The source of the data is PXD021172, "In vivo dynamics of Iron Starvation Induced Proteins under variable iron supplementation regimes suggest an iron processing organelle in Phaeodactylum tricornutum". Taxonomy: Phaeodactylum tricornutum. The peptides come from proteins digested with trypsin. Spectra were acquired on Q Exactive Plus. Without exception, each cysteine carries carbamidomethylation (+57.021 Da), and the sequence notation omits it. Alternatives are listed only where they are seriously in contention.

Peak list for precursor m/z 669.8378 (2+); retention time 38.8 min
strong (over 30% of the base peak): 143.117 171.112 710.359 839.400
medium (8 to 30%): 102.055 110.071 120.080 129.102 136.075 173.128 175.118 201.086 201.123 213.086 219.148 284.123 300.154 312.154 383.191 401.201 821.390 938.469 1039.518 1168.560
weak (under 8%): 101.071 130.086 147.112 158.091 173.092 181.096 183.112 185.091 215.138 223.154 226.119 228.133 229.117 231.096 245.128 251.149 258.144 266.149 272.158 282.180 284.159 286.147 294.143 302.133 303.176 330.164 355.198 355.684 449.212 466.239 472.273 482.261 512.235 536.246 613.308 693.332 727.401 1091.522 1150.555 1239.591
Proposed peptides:
#1 VAETVEPFYQR [confident]
Monoisotopic mass: 1337.6616 Da; Mass error: -0.4 ppm; Share of listed intensity explained: 84%; Source protein: Uncharacterized protein (PTTT1_LOCUS33242, A0A8J9T7E9); Order not shown by the fragments: none
Peak annotations: 101.071 -> immonium Q; 102.055 -> immonium E; 120.080 -> immonium F; 136.075 -> immonium Y; 143.117 -> a(2); 158.091 -> y(1)-NH3; 171.112 -> b(2); 173.092 -> int(AE-CO); 173.128 -> int(TV-CO); 175.118 -> y(1); 183.112 -> int(TV-H2O); 201.086 -> int(AE); 201.123 -> int(TV); 213.086 -> int(ET-H2O); 229.117 -> int(VE); 231.096 -> int(ET); 245.128 -> int(PF); 272.158 -> a(3); 284.123 -> int(AET-H2O); 286.147 -> y(2)-NH3; 300.154 -> b(3); 302.133 -> int(AET); 303.176 -> y(2); 312.154 -> int(ETV-H2O); 330.164 -> int(ETV); 355.684 -> y(5)++; 383.191 -> b(4)-H2O; 401.201 -> b(4); 449.212 -> y(3)-NH3; 466.239 -> y(3); 482.261 -> b(5)-H2O; 536.246 -> int(PFYQ); 613.308 -> y(4); 693.332 -> y(5)-NH3; 710.359 -> y(5); 821.390 -> y(6)-H2O; 839.400 -> y(6); 938.469 -> y(7); 1039.518 -> y(8); 1150.555 -> y(9)-H2O; 1168.560 -> y(9); 1239.591 -> y(10)